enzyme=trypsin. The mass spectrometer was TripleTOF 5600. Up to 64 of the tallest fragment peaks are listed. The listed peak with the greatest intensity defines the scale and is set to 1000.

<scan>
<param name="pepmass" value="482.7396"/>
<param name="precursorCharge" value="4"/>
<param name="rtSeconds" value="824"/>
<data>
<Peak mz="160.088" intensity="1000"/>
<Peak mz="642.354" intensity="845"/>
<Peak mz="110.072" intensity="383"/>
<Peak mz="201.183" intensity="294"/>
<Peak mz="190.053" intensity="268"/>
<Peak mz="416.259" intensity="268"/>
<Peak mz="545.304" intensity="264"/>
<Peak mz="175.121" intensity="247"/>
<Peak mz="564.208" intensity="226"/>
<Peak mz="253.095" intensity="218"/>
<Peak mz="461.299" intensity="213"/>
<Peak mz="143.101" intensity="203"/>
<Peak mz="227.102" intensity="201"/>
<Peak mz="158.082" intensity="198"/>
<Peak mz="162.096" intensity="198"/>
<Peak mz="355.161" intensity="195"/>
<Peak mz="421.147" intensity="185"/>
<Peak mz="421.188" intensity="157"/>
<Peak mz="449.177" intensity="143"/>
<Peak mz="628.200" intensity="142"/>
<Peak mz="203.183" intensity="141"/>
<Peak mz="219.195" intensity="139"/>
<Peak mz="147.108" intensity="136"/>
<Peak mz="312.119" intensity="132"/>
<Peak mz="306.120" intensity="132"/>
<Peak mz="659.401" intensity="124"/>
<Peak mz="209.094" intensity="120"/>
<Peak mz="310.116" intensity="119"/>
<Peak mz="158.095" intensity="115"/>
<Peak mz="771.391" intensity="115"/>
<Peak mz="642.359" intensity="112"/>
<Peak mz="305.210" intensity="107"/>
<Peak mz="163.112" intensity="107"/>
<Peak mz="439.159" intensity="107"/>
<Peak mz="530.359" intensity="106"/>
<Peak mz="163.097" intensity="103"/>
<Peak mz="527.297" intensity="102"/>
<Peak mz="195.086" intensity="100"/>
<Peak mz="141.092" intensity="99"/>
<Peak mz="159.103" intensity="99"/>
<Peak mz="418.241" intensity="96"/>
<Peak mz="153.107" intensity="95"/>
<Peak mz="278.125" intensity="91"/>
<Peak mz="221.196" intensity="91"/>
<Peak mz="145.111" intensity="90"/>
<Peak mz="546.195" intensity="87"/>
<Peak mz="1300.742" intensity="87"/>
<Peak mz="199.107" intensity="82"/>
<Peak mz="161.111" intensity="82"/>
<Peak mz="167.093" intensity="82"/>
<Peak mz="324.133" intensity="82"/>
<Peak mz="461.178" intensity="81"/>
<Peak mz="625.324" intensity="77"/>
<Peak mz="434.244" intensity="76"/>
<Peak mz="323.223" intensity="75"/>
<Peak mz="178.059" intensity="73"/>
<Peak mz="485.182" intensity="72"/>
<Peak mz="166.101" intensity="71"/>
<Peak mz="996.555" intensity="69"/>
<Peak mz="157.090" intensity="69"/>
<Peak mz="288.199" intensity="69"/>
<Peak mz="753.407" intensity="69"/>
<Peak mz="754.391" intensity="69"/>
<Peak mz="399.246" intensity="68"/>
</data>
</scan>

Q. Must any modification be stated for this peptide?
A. Yes, list acetylation on the N-terminus, oxidation on M1 and an iTRAQ 8-plex tag on K7.

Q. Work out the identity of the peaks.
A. 175.12 (y1 +R), 288.20 (y2 +L), 416.26 (y3 +Q), 545.30 (y4 +E), 642.36 (y5 +P), 771.39 (y6 +E), 1300.74 (y8 +PK(+304.21)), 190.05 (b1 +(+42.01)-M(+15.99)), 628.20 (b5), 158.10 (y1-17), 527.30 (y4-18), 625.32 (y5-17), 312.12 (b3-64), 449.18 (b4-64), 310.12 (internal GHD), 355.16 (internal PEQ), 659.40 (internal PK(+304.21)E), 110.07 (imm(H)), 305.21 (cleaved tag)

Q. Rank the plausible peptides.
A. {"(+42.01)-M(+15.99)EGHDPK(+304.21)EPEQLR": "very high"}

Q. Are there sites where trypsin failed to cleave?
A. The enzyme failed to cut after K7, giving a count of 1.

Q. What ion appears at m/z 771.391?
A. At m/z 771.391 the ion is y6, which denotes the last 6 residues (EPEQLR), charge 1+.